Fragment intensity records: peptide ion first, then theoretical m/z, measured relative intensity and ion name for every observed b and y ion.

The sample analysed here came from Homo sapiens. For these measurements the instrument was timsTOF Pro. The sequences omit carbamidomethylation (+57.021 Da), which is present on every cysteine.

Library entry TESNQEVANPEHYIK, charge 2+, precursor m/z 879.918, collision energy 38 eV
423.2602; 63 [y3]
432.1725; 43 [b4]
560.2311; 63 [b5]
560.3191; 41 [y4]
689.2737; 51 [b6]
689.3617; 78 [y5]
786.4145; 71 [y6]
788.3421; 17 [b7]
859.3792; 17 [b8]
900.4574; 29 [y7]
971.4945; 100 [y8]
973.4221; 51 [b9]
1070.5629; 75 [y9]
1199.6055; 49 [y10]
1336.5764; 25 [b12]

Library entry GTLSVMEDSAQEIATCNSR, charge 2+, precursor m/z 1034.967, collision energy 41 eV
376.1939; 72 [y3]
458.2609; 69 [b5]
536.2245; 42 [y4]
589.3014; 68 [b6]
637.2722; 98 [y5]
708.3093; 8 [y6]
718.3440; 23 [b7]
821.3934; 69 [y7]
833.3710; 50 [b8]
920.4030; 58 [b9]
950.4360; 42 [y8]
991.4401; 100 [b10]
1078.4946; 46 [y9]
1149.5317; 46 [y10]
1351.5907; 86 [y12]
1480.6333; 29 [y13]

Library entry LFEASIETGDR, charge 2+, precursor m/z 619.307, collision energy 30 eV
261.1598; 34 [b2]
347.1674; 25 [y3]
390.2024; 56 [b3]
448.2150; 28 [y4]
461.2395; 27 [b4]
548.2715; 9 [b5]
577.2576; 14 [y5]
661.3555; 24 [b6]
690.3417; 39 [y6]
777.3737; 35 [y7]
790.3981; 10 [b7]
848.4108; 100 [y8]
891.4458; 11 [b8]
977.4534; 52 [y9]
1124.5219; 18 [y10]

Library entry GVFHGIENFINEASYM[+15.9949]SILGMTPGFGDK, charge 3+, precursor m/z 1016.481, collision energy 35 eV
319.1612; 10 [y3]
611.3300; 25 [b6]
611.8105; 44 [y12^2]
620.3038; 100 [y6]
679.3304; 33 [b12^2]
685.3282; 29 [y13^2]
714.8489; 85 [b13^2]
721.3516; 59 [y7]
766.8598; 40 [y14^2]
810.3759; 47 [y15^2]
852.3920; 50 [y8]
854.4155; 30 [b8]
909.4135; 62 [y9]
910.4157; 35 [y17^2]
913.4143; 70 [b16^2]
956.9304; 42 [b17^2]
967.4371; 40 [y18^2]
1001.4839; 30 [b9]
1013.4724; 43 [b18^2]
1022.4976; 32 [y10]
1070.0144; 60 [b19^2]
1098.5251; 69 [b20^2]
1114.5680; 28 [b10]
1135.5817; 35 [y11]
1214.5692; 29 [b22^2]
1222.6136; 22 [y12]
1228.6110; 27 [b11]
1291.6063; 33 [b24^2]
1357.6536; 46 [b12]

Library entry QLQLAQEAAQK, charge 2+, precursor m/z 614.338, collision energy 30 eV
242.1499; 8 [b2]
275.1714; 20 [y2]
346.2085; 16 [y3]
370.2085; 26 [b3]
417.2456; 18 [y4]
483.2926; 23 [b4]
546.2882; 36 [y5]
554.3297; 13 [b5]
674.3468; 43 [y6]
682.3882; 9 [b6]
745.3839; 100 [y7]
811.4308; 8 [b7]
858.4680; 44 [y8]
882.4680; 5 [b8]
953.5051; 9 [b9]
986.5266; 25 [y9]
1099.6106; 15 [y10]

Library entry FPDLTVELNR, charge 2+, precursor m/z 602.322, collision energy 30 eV
245.1284; 50 [b2]
289.1619; 15 [y2]
360.1554; 70 [b3]
402.2459; 49 [y3]
473.2395; 53 [b4]
531.2885; 81 [y4]
574.2872; 25 [b5]
630.3569; 100 [y5]
673.3555; 24 [b6]
731.4046; 61 [y6]
802.3981; 16 [b7]
844.4887; 58 [y7]
915.4822; 33 [b8]
959.5156; 52 [y8]
1056.5684; 61 [y9]

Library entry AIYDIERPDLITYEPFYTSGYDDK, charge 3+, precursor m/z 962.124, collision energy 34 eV
262.1397; 38 [y2]
348.1918; 17 [b3]
377.1667; 34 [y3]
463.2187; 26 [b4]
576.3028; 35 [b5]
593.8088; 17 [b10^2]
596.7615; 37 [y10^2]
597.2515; 100 [y5]
650.3508; 36 [b11^2]
661.2828; 26 [y11^2]
684.2835; 14 [y6]
700.8746; 18 [b12^2]
705.3454; 32 [b6]
742.8145; 15 [y12^2]
782.4063; 27 [b13^2]
785.3312; 17 [y7]
793.3383; 44 [y13^2]
846.9276; 18 [b14^2]
849.8803; 27 [y14^2]
861.4465; 18 [b7]
948.3945; 35 [y8]
963.9359; 6 [y16^2]
1012.4622; 25 [y17^2]
1050.5199; 23 [b17^2]
1090.5128; 12 [y18^2]
1095.4629; 19 [y9]
1101.0437; 18 [b18^2]
1144.5597; 30 [b19^2]
1155.0341; 27 [y19^2]
1173.0704; 17 [b20^2]
1186.6102; 19 [b10]
1192.5157; 22 [y10]
1269.0896; 13 [y21^2]
1321.5583; 35 [y11]
1400.7421; 8 [b12]
1484.6216; 9 [y12]
1585.6693; 22 [y13]
1692.8479; 14 [b14]

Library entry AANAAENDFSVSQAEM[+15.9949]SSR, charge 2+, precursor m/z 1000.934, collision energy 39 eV
257.1244; 47 [b3]
328.1616; 52 [b4]
349.1830; 85 [y3]
399.1987; 47 [b5]
496.2184; 70 [y4]
528.2413; 49 [b6]
625.2610; 35 [y5]
642.2842; 35 [b7]
696.2981; 100 [y6]
757.3111; 55 [b8]
824.3567; 39 [y7]
904.3795; 61 [b9]
911.3887; 94 [y8]
991.4116; 51 [b10]
1010.4572; 21 [y9]
1090.4800; 40 [b11]
1097.4891; 55 [y10]
1177.5120; 19 [b12]
1244.5576; 47 [y11]
1359.5845; 14 [y12]
1376.6077; 6 [b14]
1673.7072; 71 [y15]

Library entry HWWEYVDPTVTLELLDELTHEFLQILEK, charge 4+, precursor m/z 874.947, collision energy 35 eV
320.1373; 100 [b4^2]
324.1455; 35 [b2]
451.2032; 89 [b6^2]
508.7167; 77 [b7^2]
557.2430; 53 [b8^2]
607.7669; 73 [b9^2]
630.3821; 84 [y5]
639.2674; 38 [b4]
657.3011; 42 [b10^2]
685.8876; 58 [y11^2]
707.8250; 32 [b11^2]
802.3307; 52 [b5]
828.8883; 64 [b13^2]
864.4644; 65 [y14^2]
890.5346; 39 [y7]
901.3992; 55 [b6]
921.0064; 79 [y15^2]
985.5277; 34 [y16^2]
1016.4261; 24 [b7]
1042.0697; 75 [y17^2]
1092.5935; 61 [y18^2]
1142.1278; 53 [y19^2]
1156.6361; 16 [y9]
1171.0730; 65 [b19^2]
1241.1780; 33 [y21^2]
1298.6914; 74 [y22^2]

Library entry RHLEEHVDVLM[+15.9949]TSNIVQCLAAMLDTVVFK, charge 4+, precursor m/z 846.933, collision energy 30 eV
294.1812; 87 [y2]
393.2496; 59 [y3]
401.7014; 85 [b6^2]
476.7622; 73 [y8^2]
492.3181; 54 [y4]
508.7491; 100 [b8^2]
558.2833; 65 [b9^2]
593.3657; 33 [y5]
604.3414; 84 [y11^2]
684.3567; 51 [y12^2]
708.3926; 38 [y6]
748.3860; 45 [y13^2]
821.4767; 33 [y7]
839.4043; 80 [b14^2]
854.4622; 67 [y15^2]
895.9464; 33 [b15^2]
945.4805; 64 [b16^2]
952.5172; 14 [y8]
1009.5098; 73 [b17^2]
1023.5543; 55 [y9]
1089.5251; 58 [b18^2]
1094.5914; 56 [y10]
1181.5857; 53 [b20^2]

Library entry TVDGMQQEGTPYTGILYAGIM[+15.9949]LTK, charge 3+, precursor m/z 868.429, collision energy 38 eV
373.1718; 62 [b4]
456.7466; 100 [y8^2]
508.2799; 46 [y4]
621.3640; 81 [y5]
632.2708; 52 [b6]
678.3855; 65 [y6]
749.4226; 77 [y7]
760.3294; 65 [b7]
778.9233; 84 [y14^2]
889.3720; 55 [b8]
912.4859; 40 [y8]
986.5084; 77 [y18^2]
1025.5699; 74 [y9]
1047.4412; 43 [b10]
1195.6755; 66 [y11]

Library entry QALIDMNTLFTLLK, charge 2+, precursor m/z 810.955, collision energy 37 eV
313.1870; 100 [b3]
373.2809; 43 [y3]
426.2711; 45 [b4]
474.3286; 88 [y4]
541.2980; 94 [b5]
621.3970; 85 [y5]
672.3385; 51 [b6]
734.4811; 73 [y6]
786.3815; 48 [b7]
949.5717; 62 [y8]
1000.5132; 33 [b9]
1080.6122; 54 [y9]
1195.6392; 76 [y10]
1308.7231; 61 [y11]

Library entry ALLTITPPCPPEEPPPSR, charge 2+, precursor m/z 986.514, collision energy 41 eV
512.3442; 100 [b5]
553.3093; 49 [y5]
613.3920; 57 [b6]
1262.5834; 58 [y11]
1359.6361; 42 [y12]
1460.6838; 11 [y13]

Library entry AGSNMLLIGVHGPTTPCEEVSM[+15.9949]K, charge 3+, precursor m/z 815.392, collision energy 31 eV
330.1408; 54 [b4]
381.1802; 61 [y3]
461.1813; 55 [b5]
498.2122; 84 [y8^2]
548.7361; 57 [y9^2]
574.2654; 100 [b6]
674.8557; 39 [b14^2]
687.3494; 42 [b7]
725.3796; 39 [b15^2]
738.3339; 38 [y6]
744.8265; 48 [y13^2]
794.3607; 38 [y14^2]
800.4335; 59 [b8]
822.8715; 40 [y15^2]
857.4550; 21 [b9]
879.4135; 54 [y16^2]
898.3645; 31 [y7]
935.9555; 36 [y17^2]
992.4976; 89 [y18^2]
995.4172; 40 [y8]
1058.0178; 70 [y19^2]
1076.0140; 32 [b21^2]
1096.4650; 33 [y9]
1115.0393; 18 [y20^2]
1150.6038; 41 [b12]